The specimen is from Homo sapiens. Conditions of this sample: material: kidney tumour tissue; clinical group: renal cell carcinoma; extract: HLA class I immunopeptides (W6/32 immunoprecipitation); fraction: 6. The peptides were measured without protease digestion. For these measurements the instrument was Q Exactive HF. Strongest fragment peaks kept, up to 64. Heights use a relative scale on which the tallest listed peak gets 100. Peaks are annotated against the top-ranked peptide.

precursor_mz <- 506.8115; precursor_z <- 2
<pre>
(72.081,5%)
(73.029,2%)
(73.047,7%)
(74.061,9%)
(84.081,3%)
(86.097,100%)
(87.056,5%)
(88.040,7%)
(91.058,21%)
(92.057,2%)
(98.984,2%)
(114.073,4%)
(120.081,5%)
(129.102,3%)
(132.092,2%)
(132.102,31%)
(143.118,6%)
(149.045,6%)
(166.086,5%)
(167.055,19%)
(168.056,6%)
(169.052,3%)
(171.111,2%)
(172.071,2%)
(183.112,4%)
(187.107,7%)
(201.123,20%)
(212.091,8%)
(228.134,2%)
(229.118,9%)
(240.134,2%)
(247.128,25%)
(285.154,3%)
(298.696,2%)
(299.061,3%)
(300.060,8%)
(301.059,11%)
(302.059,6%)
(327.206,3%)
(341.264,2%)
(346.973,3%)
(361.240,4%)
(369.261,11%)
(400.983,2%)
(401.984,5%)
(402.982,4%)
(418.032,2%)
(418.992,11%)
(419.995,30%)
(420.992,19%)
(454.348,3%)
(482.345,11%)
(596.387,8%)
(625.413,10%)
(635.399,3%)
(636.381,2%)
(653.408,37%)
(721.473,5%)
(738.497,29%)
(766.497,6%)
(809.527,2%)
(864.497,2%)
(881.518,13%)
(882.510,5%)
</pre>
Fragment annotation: y1 +L (132.102), y2 +D (247.128), b3 +RIV (369.261), b4 +L (482.345), b5 +N (596.387), b5++ (298.696), b6 +G (653.408), b6++ (327.206), b7 +I (766.497), b8 +D (881.518), y2-H2O (229.118), b6-H2O (635.399), b6-NH3 (636.381), b8-NH3 (864.497), a3 (341.264), a4 (454.348), a6 (625.413), a7 (738.497), internal GI-CO (143.118), internal GI (171.111), internal NG (172.071), internal LN (228.134), internal LNG (285.154), immonium V (72.081), immonium L/I (86.097), immonium N (87.056), immonium D (88.040)
Interpretation: RIVLNGIDL
Confidence: almost certain
Chemical formula: C45H81N13O13 | Mass error: +0.8 ppm | Share of listed intensity explained: 57% | Cleavages seen: 6 of 8 | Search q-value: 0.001 | Protein: UDP-N-acetylglucosamine--peptide N-acetylglucosaminyltransferase 110 kDa subunit (OGT, O15294) | Protein positions: 733-741 | Species: Homo sapiens | Neutral mass: 1011.608 Da | Order not fixed by the main ion series: R1-V3